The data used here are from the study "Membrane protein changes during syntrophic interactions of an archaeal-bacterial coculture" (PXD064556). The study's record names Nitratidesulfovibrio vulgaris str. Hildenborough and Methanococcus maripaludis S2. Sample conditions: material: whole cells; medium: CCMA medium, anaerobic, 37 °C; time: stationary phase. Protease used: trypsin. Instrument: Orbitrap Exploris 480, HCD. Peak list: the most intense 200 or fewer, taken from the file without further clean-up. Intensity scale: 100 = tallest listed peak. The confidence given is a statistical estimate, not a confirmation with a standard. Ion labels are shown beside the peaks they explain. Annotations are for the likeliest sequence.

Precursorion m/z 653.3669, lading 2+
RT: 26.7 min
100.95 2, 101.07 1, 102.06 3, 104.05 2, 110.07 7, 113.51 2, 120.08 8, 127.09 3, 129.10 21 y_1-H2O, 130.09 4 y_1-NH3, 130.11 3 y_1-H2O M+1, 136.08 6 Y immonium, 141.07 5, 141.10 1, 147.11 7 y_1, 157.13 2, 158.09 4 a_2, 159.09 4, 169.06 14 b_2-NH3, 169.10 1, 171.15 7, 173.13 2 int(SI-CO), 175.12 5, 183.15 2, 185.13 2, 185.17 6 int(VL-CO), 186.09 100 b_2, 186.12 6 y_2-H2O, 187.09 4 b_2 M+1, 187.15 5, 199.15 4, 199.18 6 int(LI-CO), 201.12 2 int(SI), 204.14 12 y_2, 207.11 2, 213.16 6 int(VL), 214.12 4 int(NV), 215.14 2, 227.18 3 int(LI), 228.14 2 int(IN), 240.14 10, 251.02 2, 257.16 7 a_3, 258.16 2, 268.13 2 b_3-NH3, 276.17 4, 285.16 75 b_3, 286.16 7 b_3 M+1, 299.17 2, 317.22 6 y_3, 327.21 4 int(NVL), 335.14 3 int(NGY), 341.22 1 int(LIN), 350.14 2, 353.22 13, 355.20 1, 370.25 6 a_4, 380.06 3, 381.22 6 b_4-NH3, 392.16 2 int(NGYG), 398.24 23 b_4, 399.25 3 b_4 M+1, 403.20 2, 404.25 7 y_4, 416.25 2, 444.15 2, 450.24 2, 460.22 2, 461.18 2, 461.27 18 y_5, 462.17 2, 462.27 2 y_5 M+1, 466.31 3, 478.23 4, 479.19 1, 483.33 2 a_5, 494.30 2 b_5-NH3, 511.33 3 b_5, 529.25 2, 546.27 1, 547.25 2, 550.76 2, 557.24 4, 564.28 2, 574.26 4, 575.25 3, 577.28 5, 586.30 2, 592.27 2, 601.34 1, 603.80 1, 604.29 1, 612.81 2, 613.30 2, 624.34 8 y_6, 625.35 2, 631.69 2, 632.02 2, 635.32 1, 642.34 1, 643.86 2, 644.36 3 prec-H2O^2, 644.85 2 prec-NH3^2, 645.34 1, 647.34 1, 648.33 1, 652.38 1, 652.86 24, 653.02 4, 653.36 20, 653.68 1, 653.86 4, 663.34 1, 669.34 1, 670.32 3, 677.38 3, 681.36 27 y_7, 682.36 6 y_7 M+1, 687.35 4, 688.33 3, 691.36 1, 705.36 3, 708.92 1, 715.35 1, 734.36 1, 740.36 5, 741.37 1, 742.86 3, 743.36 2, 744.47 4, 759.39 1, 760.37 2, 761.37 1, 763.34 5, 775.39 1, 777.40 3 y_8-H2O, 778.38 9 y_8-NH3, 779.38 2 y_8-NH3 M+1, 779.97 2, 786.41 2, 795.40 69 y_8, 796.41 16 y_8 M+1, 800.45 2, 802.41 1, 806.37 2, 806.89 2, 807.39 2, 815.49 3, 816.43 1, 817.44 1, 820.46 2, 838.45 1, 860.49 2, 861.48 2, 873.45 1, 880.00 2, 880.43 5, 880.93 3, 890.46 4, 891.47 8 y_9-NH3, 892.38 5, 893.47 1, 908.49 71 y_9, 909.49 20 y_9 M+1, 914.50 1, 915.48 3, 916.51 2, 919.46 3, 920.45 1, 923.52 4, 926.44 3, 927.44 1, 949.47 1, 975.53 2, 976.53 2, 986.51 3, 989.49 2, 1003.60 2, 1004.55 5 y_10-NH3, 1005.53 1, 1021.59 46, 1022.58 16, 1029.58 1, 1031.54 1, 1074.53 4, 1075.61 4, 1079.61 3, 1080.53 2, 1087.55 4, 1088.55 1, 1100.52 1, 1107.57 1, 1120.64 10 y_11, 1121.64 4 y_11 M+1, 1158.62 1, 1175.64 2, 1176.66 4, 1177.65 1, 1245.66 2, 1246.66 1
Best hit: ANVLINGYGSIGK
Probability: 0.99
Also possible: none
PTMs: none | Formula: C58H96N16O18 | Monoisotopic mass: 1304.7089 Da | Precursor mass error: +8.0 ppm | Bond coverage: 11 of 12